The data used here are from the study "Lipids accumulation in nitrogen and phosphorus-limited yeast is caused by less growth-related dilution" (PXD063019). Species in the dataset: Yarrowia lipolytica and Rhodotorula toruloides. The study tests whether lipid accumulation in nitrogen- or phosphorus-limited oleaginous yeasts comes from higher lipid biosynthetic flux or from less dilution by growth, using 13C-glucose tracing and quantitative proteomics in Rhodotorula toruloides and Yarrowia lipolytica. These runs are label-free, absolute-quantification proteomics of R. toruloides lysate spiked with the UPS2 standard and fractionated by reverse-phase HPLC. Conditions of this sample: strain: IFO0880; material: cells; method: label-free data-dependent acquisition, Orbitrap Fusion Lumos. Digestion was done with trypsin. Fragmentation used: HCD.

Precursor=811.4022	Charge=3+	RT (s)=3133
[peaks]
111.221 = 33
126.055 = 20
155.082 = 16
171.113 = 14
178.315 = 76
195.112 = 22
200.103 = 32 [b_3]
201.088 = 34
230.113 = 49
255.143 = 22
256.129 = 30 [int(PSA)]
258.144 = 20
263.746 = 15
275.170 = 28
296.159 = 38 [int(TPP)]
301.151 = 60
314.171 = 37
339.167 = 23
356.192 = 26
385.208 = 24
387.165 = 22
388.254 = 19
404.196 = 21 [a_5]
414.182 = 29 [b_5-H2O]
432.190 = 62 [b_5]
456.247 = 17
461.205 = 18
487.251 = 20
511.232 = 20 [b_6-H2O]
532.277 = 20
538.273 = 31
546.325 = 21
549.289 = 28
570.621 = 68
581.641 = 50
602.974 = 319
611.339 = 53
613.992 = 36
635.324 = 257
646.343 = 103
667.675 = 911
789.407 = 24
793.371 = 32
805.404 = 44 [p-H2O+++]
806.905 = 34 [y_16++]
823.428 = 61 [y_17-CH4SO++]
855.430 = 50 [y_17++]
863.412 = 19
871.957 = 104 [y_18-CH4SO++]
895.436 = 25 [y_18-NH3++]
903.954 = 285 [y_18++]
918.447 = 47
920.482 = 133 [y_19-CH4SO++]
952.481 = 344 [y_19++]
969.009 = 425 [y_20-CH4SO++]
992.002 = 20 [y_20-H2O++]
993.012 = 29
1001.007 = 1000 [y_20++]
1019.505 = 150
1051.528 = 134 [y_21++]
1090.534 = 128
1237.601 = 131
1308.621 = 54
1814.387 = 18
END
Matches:
1. GAAMTPPPPPQGAAFPRPPSAGGM[Oxidation]R, probability 0.90
Modified residues: oxidation on M24
Molecular formula: C106H166N32O30S2
Calculated monoisotopic mass: 2431.1889 Da
Error: -1.7 ppm
Bonds covered: 7 of 24
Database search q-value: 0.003
Protein match: Protein transport protein SEC31 (AAT19DRAFT_12671, A0A2T0AGX2)
Observed mass: 2431.185 Da
Residues whose order the peaks leave open: G1-A3, P10-R25